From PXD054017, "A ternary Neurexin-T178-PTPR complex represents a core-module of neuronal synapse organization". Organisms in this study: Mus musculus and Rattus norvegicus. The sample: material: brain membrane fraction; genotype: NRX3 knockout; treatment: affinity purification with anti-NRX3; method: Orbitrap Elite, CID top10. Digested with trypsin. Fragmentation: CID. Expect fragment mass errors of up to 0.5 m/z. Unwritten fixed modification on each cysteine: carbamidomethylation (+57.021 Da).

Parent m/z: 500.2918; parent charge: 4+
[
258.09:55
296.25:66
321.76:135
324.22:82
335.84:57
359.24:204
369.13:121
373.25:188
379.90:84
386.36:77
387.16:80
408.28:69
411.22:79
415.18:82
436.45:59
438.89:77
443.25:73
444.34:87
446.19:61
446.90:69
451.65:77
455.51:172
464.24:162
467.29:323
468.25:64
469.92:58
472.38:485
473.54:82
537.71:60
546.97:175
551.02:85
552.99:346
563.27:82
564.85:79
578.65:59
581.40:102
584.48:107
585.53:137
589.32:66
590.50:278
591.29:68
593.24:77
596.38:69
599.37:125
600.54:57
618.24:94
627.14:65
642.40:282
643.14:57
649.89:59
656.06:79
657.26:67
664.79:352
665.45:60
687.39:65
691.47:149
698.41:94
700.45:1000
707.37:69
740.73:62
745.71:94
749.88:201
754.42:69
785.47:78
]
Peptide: EVISAVADKLGSGEGLIIVK
Assignment confidence: 99%
PTMs: none
Formula: C89H156N22O29
Calculated monoisotopic mass: 1997.1409 Da
Mass error: -1.4 ppm
Bond coverage: 8 of 19
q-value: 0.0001
Measured neutral mass: 1997.138 Da
Order not fixed by the main ion series: E1-I3, S4-A5, D8-E14, I18-K20
Marked peaks: 700.45 [y14 2+], 472.38 [y4], 664.79 [y13 2+], 552.99 [y17 3+], 467.29 [y14 3+], 642.40 [y6 or a7], 359.24 [y3], 749.88 [y15 2+], 585.53 [y5], 321.76 [y6 2+], 599.37 [b6], 581.40 [b6-H2O], 698.41 [b15-H2O 2+], 324.22 [b3-H2O], 473.54 [y4 M+1], 411.22 [b4-H2O], 707.37 [b15 2+], 600.54 [b6 M+1]